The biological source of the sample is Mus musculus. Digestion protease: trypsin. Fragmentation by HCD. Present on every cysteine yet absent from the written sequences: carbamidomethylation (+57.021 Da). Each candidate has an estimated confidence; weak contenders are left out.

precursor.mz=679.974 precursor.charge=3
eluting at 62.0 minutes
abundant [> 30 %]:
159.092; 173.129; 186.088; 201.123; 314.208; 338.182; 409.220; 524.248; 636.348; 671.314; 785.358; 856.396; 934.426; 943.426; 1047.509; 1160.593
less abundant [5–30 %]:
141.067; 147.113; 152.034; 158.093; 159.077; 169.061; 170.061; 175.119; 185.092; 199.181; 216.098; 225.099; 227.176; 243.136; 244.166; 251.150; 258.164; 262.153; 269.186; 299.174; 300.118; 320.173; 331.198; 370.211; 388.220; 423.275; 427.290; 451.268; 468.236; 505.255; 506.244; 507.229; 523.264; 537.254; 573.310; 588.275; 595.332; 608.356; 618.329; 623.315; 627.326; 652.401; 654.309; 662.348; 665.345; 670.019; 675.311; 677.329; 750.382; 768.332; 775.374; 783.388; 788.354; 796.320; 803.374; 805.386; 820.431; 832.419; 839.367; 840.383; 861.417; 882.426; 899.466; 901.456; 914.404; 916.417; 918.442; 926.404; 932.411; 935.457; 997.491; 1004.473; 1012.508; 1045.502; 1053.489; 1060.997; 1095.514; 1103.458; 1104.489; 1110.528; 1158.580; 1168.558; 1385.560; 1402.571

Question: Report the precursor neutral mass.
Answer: Multiplying (m/z − 1.00728) by 3 gives a neutral mass of 2036.900 Da.

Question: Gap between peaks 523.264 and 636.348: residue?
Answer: Between the peaks lies a gap of 113.084, matching leucine or isoleucine (L/I), for which the residue mass is 113.084.

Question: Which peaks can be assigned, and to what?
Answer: {"internal SA-H2O": 141.067, "a2": 158.093, "internal SA": 159.077, "b2-NH3": 169.061, "internal LS-CO": 173.129, "y1": 175.119, "internal PS": 185.092, "b2": 186.088, "internal LS": 201.123, "internal SH": 225.099, "internal HI": 251.150, "y2": 262.153, "b3": 299.174, "internal PSD": 300.118, "internal LSH-H2O": 320.173, "internal LSH": 338.182, "y3": 409.220, "internal LSHI": 451.268, "b9²⁺": 468.236, "b5-H2O": 505.255, "b5": 523.264, "y4": 524.248, "a6": 608.356, "b6-H2O": 618.329, "b6": 636.348, "y5": 671.314, "y6-NH3": 768.332, "y6": 785.358, "b8": 820.431, "y7-NH3": 839.367, "y7": 856.396, "b9-NH3": 918.442, "y8-NH3": 926.404, "b17²⁺": 932.411, "b9": 935.457, "y8": 943.426, "y9": 1103.458, "y12-NH3": 1385.560, "y12": 1402.571}

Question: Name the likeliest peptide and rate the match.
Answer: GQLSHIPSDCSANFDFSR
Assignment confidence: secure

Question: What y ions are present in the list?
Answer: y1, y2, y3, y4, y5, y6, y7, y8, y9 and y12.